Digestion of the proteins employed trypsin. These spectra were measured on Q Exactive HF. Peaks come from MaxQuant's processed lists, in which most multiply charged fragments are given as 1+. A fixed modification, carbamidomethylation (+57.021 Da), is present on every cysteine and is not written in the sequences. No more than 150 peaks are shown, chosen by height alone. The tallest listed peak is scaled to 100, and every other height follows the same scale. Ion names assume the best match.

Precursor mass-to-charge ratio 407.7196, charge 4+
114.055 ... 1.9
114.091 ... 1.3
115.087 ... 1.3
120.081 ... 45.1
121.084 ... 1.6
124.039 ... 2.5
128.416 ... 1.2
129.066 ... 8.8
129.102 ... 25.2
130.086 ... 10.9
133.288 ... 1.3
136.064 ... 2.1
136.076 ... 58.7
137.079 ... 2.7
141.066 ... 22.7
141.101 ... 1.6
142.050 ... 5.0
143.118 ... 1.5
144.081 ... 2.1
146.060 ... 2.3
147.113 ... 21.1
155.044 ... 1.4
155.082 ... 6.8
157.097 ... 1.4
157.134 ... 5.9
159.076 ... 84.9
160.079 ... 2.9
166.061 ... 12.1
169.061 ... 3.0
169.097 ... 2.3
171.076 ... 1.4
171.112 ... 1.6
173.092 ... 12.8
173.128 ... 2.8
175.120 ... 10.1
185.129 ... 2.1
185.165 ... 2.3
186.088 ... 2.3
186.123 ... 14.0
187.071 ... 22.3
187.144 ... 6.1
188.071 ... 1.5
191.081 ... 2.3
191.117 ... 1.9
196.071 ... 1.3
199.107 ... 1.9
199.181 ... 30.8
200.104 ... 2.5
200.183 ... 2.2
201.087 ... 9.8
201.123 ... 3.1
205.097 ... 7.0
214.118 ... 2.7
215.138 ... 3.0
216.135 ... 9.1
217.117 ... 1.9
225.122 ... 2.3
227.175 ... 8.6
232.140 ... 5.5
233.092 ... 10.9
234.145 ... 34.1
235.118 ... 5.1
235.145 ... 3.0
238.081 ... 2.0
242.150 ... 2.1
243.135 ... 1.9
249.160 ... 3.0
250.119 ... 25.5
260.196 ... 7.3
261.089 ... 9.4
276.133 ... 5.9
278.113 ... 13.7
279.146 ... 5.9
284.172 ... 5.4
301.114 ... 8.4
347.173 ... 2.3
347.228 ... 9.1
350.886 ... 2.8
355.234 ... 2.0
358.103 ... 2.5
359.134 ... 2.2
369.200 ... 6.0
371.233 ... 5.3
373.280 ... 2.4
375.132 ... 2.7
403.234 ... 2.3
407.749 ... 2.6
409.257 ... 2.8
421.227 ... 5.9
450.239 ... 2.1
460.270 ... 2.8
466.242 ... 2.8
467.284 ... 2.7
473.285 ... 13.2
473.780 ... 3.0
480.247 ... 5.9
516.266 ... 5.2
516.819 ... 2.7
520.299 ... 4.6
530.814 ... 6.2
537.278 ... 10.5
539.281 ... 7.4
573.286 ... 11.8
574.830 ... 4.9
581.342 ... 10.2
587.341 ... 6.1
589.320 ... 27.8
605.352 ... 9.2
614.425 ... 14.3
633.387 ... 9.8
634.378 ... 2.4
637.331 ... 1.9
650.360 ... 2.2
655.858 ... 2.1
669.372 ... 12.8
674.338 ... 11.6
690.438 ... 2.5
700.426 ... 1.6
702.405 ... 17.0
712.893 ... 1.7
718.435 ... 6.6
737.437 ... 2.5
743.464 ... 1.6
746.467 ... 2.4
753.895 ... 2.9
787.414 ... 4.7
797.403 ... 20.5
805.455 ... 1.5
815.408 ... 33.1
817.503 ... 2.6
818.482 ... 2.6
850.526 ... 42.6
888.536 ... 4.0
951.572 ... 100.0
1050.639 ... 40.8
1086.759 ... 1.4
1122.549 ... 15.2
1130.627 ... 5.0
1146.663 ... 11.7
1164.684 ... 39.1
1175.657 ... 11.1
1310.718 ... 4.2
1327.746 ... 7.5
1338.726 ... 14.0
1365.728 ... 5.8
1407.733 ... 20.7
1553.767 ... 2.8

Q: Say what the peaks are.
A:
147.113,y1+ +K
234.145,y2+ +S
347.228,y3+ +I
581.342,y5+ +PH
737.437,y6+ +R
850.526,y7+ +L
951.572,y8+ +T
1050.639,y9+ +V
350.886,y9+++
1164.684,y10+ +N
1327.746,y11+ +Y
187.071,b2+ +DA
301.114,b3+ +N
129.102,y1-H2O+
130.086,y1-NH3+
216.135,y2-H2O+
217.117,y2-NH3+
467.284,y8-H2O++
516.819,y9-H2O++
1146.663,y10-H2O+
1310.718,y11-NH3+
655.858,y11-NH3++
169.061,b2-H2O+
159.076,a2+
173.128,VT-CO internal
186.088,AN internal
186.123,NV-CO internal
187.144,TL-CO internal
201.123,VT internal
214.118,NV internal
215.138,TL internal
235.118,PH internal
250.119,NY-CO internal
278.113,NY internal
136.076,immonium Y
137.079,immonium Y iso1
160.079,a2+ iso1

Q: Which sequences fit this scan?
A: DANYNVTLRPHISK
Conf.: 0.99

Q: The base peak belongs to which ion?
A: That's y8+ at m/z 951.572, in other words the last 8 residues (TLRPHISK), charge 1+.

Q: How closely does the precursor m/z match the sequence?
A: Using the theoretical m/z of 407.7192, one obtains an error of +0.9 ppm.